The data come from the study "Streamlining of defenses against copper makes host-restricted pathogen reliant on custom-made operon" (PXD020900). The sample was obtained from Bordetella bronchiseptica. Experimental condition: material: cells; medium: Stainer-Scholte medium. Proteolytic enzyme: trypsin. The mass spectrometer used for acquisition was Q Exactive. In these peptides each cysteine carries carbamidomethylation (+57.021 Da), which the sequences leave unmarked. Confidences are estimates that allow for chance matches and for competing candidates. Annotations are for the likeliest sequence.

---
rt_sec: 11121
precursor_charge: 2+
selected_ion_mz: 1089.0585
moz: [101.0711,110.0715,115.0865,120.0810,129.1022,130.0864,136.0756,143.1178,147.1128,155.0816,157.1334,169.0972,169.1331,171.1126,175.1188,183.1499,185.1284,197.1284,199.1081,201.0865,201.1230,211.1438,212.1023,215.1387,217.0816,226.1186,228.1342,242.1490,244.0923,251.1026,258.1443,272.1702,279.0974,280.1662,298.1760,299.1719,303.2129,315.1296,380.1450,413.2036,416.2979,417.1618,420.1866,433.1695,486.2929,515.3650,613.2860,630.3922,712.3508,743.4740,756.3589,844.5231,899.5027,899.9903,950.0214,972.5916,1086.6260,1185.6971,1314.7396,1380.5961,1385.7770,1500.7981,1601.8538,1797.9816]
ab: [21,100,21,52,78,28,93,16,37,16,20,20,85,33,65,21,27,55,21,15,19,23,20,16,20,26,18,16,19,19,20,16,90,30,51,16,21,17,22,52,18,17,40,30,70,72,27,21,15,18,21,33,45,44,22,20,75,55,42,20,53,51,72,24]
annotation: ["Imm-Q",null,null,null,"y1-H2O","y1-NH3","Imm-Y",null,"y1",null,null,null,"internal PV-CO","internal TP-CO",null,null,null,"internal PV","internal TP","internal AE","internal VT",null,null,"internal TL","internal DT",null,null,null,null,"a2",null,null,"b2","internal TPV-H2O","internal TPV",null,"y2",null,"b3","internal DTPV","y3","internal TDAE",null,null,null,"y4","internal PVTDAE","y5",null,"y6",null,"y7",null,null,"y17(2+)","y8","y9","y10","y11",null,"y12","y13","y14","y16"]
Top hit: YDTPVTDAEVNQTLDVLRK
Posterior probability: 0.99
Calculated mass: 2176.1012 Da
Intensity explained: 63%
Backbone bonds with an ion: 16 of 18
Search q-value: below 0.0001
Taxon: Bordetella bronchiseptica
Order not fixed by the main ion series: Y1-D2, P4-V5